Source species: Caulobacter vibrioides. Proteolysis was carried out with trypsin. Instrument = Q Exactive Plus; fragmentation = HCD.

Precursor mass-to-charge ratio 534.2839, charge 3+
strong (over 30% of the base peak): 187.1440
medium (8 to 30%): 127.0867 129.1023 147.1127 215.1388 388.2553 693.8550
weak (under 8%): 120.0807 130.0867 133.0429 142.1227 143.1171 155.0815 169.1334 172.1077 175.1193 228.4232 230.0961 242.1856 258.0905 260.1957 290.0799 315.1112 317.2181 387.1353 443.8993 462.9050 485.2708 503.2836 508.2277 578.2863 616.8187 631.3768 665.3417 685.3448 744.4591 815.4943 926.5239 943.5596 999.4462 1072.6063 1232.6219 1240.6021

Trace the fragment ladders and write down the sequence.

The precursor m/z of 534.2839 at charge 3+ translates to a neutral mass of 1599.830 Da.

Reading the y ions from the C-terminus, with water plus a proton (19.018) as the start:
y1 147.1127: +128.0949 = K
y2 260.1957: +113.0830 = L/I
y3 317.2181: +57.0224 = G
y4 388.2553: +71.0372 = A
y5 503.2836: +115.0283 = D
y6 631.3768: +128.0932 = K
y7 744.4591: +113.0823 = L/I
y8 815.4943: +71.0352 = A
y9 943.5596: +128.0653 = Q
y10 1072.6063: +129.0467 = E
y11 1232.6219: +160.0156 = C(+57.02)
MH+ - last y ion: 368.22 = a stretch that the mass alone does not identify

The steps fix <gap 368.22>C[Carbamidomethyl]EQALKDAGLK, where a mass stands for residues that they leave open. I and L are not distinguished.

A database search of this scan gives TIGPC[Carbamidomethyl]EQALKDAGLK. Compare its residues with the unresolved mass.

TIGP accounts for the 368.22 gap (calc. 368.206).
Its calculated mass is 1599.829 Da, and the precursor gives 1599.830.

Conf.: firm, 99%
Peak annotations: 187.14 is a2; 693.86 is y13++; 129.10 is y1-H2O; 215.14 is b2; 388.26 is y4; 127.09 is internal GP-CO; 147.11 is y1; 155.08 is internal GP; 315.11 is internal GPC[Carbamidomethyl]; 815.49 is y8; 130.09 is y1-NH3; 665.34 is y12++; 133.04 is Imm-C(cam); 631.38 is y6; 744.46 is y7; 1072.61 is y10; 616.82 is y11++; 443.90 is y12+++; 1232.62 is y11; 943.56 is y9; 503.28 is y5; 317.22 is y3; 926.52 is y9-NH3; 485.27 is y5-H2O; 387.14 is internal PC[Carbamidomethyl]E; 685.34 is y13-NH3++; 462.91 is y13+++; 258.09 is internal PC[Carbamidomethyl]; 260.20 is y2; 230.10 is internal PC[Carbamidomethyl]-CO; 290.08 is internal C[Carbamidomethyl]E; 242.19 is y2-H2O